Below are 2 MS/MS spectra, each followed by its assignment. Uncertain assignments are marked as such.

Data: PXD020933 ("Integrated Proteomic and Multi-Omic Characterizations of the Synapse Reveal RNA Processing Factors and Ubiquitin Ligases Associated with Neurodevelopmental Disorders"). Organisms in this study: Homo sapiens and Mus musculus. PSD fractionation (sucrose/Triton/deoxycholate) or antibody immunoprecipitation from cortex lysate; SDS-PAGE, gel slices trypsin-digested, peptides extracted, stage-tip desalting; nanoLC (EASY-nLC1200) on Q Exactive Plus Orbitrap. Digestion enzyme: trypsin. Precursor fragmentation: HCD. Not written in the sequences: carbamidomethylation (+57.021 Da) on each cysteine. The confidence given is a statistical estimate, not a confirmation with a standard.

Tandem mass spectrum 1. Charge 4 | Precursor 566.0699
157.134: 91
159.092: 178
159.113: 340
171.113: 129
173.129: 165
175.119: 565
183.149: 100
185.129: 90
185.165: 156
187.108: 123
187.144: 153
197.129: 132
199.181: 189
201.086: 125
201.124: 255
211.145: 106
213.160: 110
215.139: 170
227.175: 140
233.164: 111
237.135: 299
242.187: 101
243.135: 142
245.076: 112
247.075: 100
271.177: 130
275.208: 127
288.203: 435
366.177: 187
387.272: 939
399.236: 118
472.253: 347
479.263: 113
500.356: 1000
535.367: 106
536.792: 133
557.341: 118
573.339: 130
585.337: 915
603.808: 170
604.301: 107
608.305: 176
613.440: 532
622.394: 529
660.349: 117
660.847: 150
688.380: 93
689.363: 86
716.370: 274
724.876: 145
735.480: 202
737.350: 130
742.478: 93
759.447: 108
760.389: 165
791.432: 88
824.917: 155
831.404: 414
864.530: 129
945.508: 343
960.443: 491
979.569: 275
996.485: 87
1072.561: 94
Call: VHELEQ(deam)QNKVLEAELLVLR, 75%; VHELEQQN(deam)KVLEAELLVLR, 20%; VHELEQQ(deam)NKVLEAELLVLR, 5%
Peak identities (top candidate):
175.119 → y1
237.135 → b2
271.177 → y2-NH3
288.203 → y2
366.177 → b3
387.272 → y3
479.263 → b4
500.356 → y4
603.808 → b10 2+
608.305 → b5
613.440 → y5
660.349 → b11 2+
660.847 → b11 2+ isotope
716.370 → b12-NH3 2+
724.876 → b12 2+
737.350 → b6
742.478 → y6
760.389 → b13 2+
824.917 → b14 2+

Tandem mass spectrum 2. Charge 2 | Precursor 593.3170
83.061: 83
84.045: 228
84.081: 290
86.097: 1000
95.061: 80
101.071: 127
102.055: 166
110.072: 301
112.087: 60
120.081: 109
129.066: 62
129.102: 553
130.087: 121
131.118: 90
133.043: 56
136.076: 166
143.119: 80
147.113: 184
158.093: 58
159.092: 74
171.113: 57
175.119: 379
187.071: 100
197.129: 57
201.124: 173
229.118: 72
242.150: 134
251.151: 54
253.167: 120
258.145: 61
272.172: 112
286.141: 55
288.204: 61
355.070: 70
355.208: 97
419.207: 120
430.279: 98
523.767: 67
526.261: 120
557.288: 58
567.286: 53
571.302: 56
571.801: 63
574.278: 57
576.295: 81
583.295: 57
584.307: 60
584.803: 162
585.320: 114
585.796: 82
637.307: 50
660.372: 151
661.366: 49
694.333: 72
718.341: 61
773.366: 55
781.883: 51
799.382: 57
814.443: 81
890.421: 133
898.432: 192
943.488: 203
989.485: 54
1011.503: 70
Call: (+26)-LRDDTEAAIR, 75%
Peak identities:
84.045 → immonium E-H2O
86.097 → immonium L/I
102.055 → immonium E
112.087 → immonium R-NH3
158.093 → y1-NH3
175.119 → y1
288.204 → y2
430.279 → y4
523.767 → y9 2+
526.261 → b4
584.307 → prec-H2O 2+
584.803 → prec-NH3 2+
660.372 → y6
890.421 → y8
898.432 → b8
1011.503 → b9